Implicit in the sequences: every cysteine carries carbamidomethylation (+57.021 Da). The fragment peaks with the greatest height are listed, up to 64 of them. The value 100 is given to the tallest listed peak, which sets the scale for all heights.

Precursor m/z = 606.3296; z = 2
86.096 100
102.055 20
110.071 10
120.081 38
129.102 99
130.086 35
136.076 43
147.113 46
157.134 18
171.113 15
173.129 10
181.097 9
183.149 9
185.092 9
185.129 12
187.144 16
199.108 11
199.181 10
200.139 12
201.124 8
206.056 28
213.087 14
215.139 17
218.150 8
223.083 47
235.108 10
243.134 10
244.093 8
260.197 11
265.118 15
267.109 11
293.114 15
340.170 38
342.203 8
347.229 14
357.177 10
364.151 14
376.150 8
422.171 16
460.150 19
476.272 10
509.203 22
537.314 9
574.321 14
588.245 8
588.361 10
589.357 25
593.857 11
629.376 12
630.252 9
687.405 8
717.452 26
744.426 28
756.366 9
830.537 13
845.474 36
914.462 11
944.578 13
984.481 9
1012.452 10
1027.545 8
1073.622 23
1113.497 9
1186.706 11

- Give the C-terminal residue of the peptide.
  That is lysine (K).

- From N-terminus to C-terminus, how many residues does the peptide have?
  Its length is 10 residues.

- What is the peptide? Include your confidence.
  [Acetyl]-E[Glu->pyro-Glu]NNLKIITN[Deamidated]K
Match confidence: 0.90

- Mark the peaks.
  immonium L/I: 86.096
y1-H2O: 129.102
y1-NH3: 130.086
y1: 147.113
y4: 476.272
y5: 589.357
y6: 717.452
y7: 830.537
y8: 944.578

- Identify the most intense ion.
  Ion immonium L/I is the peak at m/z 86.096: the immonium ion of leucine or isoleucine.

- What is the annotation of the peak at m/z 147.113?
  m/z 147.113 represents y1, namely the last residue (K), charge 1+.

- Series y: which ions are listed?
  y1, y4, y5, y6, y7 and y8.